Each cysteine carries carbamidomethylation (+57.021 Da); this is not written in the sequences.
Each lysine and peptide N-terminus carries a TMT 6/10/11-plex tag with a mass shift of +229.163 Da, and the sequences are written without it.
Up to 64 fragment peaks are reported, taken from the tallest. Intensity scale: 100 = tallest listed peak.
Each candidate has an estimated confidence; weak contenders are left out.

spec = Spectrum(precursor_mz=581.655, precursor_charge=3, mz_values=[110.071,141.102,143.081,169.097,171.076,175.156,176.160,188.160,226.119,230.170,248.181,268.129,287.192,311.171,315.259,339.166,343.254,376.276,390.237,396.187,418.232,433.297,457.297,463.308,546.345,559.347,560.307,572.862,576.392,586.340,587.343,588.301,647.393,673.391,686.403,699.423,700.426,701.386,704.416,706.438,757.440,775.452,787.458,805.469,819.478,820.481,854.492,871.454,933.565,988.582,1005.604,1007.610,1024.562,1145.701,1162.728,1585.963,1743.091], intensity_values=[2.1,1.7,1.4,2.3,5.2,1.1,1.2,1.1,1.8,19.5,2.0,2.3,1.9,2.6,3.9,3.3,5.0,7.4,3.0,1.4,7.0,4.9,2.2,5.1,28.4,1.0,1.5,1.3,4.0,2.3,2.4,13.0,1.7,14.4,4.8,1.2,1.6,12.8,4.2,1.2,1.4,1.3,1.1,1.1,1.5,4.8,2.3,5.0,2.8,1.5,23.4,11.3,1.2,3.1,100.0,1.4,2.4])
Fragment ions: 376.276 -> y1 +K, 433.297 -> y2 +G, 546.345 -> y3 +P[Oxidation], 647.393 -> y4 +T, 704.416 -> y5 +G, 775.452 -> y6 +A, 287.192 -> b1 +G, 418.232 -> b2 +M, 588.301 -> b4 +P[Oxidation]G, 701.386 -> b5 +L, 871.454 -> b7 +P[Oxidation]G, 686.403 -> y5-H2O, 757.440 -> y6-H2O, 854.492 -> y7-H2O, 1024.562 -> y9-H2O, 390.237 -> a2, 560.307 -> a4, 673.391 -> a5, 226.119 -> internal GPA, 268.129 -> internal P[Oxidation]GP, 339.166 -> internal P[Oxidation]GPA, 396.187 -> internal P[Oxidation]GPAG, 230.170 -> whole tag
ID: GMP[Oxidation]GLP[Oxidation]GPAGTP[Oxidation]GK 0.75
Observed mass: 1741.943 Da

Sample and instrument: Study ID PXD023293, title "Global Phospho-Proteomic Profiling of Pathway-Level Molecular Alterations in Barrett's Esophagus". Sample organism: Homo sapiens. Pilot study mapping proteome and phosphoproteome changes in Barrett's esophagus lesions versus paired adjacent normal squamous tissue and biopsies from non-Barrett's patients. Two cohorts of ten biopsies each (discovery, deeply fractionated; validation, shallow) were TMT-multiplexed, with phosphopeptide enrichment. Sample details: material: esophageal biopsy; multiplexed: Barrett's esophagus, paired adjacent normal and non-Barrett's control biopsies. Cleavage enzyme: trypsin. The instrument was Q Exactive HF-X. The software merged each recognised isotope cluster into one peak at charge 1.